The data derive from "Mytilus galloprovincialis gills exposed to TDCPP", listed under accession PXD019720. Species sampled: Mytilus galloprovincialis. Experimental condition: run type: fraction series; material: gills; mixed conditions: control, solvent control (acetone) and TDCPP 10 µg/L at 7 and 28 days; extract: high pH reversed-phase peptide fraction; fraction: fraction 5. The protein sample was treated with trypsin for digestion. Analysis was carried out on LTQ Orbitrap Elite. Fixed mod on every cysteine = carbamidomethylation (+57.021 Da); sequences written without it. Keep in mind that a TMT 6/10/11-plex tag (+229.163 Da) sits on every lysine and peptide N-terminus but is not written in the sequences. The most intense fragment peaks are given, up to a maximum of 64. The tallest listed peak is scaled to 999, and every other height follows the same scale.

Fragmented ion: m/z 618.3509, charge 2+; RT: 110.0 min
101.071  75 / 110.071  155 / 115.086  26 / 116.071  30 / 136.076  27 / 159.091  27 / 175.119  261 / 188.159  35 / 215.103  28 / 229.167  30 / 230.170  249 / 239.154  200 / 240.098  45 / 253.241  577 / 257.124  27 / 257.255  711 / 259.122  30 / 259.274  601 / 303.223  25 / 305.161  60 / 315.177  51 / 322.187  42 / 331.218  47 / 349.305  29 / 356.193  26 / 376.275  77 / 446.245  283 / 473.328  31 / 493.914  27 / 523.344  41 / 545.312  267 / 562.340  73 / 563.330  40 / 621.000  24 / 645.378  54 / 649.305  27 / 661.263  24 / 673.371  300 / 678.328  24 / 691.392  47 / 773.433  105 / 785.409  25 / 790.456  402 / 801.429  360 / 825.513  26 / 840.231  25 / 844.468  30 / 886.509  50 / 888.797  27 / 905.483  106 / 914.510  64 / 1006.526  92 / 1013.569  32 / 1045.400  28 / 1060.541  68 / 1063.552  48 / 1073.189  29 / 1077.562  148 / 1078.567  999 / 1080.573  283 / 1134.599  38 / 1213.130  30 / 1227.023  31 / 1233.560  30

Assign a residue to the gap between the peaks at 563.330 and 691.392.
Observed difference: 128.062. Matching residue: glutamine (Q). Residue mass: 128.059.

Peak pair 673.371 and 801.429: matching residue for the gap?
A gap of 128.058 fits glutamine (Q), residue mass 128.059.

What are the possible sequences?
TDVQQIFR
Confidence in the match: firm, 99%
Other contenders: none

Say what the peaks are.
175.119 is y1, 322.187 is y2, 563.330 is y4, 691.392 is y5, 790.456 is y6, 905.483 is y7, 331.218 is b1, 446.245 is b2, 545.312 is b3, 673.371 is b4, 801.429 is b5, 914.510 is b6, 305.161 is y2-NH3, 773.433 is y6-NH3, 303.223 is a1, 645.378 is a4, 356.193 is int VQQ, 101.071 is Imm-Q, 230.170 is whole tag

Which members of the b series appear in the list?
b1, b2, b3, b4, b5 and b6.

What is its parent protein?
RNA helicase (MGAL_10B028600, A0A8B6HFM6), residues 237 to 244.

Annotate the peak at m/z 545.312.
m/z 545.312 is due to b3, that is, the first 3 residues (TDV), charge 1+.